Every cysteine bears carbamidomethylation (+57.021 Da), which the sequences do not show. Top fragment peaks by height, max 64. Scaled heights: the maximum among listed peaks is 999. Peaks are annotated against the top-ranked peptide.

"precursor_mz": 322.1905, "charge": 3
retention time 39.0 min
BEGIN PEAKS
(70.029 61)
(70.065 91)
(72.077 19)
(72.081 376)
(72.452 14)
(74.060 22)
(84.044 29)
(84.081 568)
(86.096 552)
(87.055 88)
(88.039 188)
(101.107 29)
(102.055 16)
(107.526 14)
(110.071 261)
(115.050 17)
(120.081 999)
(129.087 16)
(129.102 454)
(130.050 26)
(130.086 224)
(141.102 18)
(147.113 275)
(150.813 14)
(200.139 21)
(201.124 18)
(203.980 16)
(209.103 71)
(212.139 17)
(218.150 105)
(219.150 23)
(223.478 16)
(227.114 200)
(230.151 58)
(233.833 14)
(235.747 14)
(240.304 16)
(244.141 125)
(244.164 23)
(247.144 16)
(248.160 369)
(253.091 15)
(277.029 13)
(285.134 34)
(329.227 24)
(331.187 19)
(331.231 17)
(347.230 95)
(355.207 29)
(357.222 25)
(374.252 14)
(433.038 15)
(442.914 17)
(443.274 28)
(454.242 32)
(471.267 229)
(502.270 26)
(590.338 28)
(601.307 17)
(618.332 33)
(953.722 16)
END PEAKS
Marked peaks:
147.113,y1
74.060,y1++
248.160,y2
347.230,y3
244.141,b2
357.222,b3
471.267,b4
618.332,b5
129.102,y1-H2O
130.086,y1-NH3
230.151,y2-H2O
227.114,b2-NH3
454.242,b4-NH3
601.307,b5-NH3
329.227,a3
443.274,a4
590.338,a5
201.124,internal VT
219.150,internal FV-CO
247.144,internal FV
72.081,imm(V)
84.081,imm(K-NH3)
86.096,imm(L/I)
87.055,imm(N)
101.107,imm(K)
120.081,imm(F)
Call: SRLNFVTK
Probability: 0.99
Mods: none | Elemental formula: C43H73N13O12 | Monoisotopic mass: 963.5502 Da | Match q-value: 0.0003 | Protein match: Valine--tRNA ligase (valS, A0AB36KCZ0) | Taxon: Helicobacter pylori

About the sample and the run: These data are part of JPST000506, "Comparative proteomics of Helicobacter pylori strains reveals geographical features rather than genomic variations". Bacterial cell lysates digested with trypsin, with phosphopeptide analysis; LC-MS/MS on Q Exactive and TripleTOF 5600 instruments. Recorded for this sample: organism: Helicobacter pylori. Protein digestion was performed with trypsin.